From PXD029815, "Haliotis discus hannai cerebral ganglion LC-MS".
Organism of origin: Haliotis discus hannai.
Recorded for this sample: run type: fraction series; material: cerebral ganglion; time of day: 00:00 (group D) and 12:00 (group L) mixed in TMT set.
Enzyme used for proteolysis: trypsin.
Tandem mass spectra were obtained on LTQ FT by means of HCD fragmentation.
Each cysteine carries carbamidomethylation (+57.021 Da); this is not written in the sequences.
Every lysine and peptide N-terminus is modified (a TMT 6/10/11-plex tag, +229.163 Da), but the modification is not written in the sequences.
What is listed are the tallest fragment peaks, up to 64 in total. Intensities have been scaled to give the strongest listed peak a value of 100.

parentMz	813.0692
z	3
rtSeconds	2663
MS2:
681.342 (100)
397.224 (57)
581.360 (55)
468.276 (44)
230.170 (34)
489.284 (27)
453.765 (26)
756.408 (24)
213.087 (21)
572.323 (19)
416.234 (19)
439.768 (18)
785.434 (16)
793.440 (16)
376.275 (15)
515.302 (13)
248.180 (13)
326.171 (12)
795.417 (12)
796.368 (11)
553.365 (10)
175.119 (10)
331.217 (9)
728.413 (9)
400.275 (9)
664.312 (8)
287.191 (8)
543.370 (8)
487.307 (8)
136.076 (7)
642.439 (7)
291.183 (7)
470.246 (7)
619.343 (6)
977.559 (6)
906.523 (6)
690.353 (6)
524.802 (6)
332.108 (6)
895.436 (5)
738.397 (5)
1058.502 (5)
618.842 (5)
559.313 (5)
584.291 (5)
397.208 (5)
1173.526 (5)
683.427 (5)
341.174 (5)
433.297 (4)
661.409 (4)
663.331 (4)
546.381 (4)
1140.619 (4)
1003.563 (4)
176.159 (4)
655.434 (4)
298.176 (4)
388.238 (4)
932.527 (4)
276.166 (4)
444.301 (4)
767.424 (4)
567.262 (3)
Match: THLPDLAASEDYVDPNGHTR
Estimated confidence: near certain, 99%
Calculated mass: 2436.1873 Da | Error: -0.6 ppm | Intensity explained: 67% | Bonds covered: 16 of 19 | Observed mass: 2436.186 Da | Order not shown by the fragments: P4-D5, S9-E10, G17-H18
Labelled peaks: 136.076 (imm. Y), 175.119 (y1), 213.087 (internal PD), 230.170 (whole tag), 276.166 (y2), 291.183 (b3^2+), 326.171 (internal LPD), 331.217 (b1), 332.108 (internal SED), 341.174 (y6^2+), 397.208 (internal PDLA), 397.224 (b5^2+), 453.765 (b6^2+), 468.276 (b2), 470.246 (y4), 489.284 (b7^2+), 524.802 (b8^2+), 553.365 (a3), 559.313 (b9-18^2+), 567.262 (y5-17), 581.360 (b3), 584.291 (y5), 663.331 (y6-18), 664.312 (y6-17), 681.342 (y6), 690.353 (b11^2+), 793.440 (b5), 796.368 (y7), 895.436 (y8), 906.523 (b6), 977.559 (b7), 1058.502 (y9), 1173.526 (y10)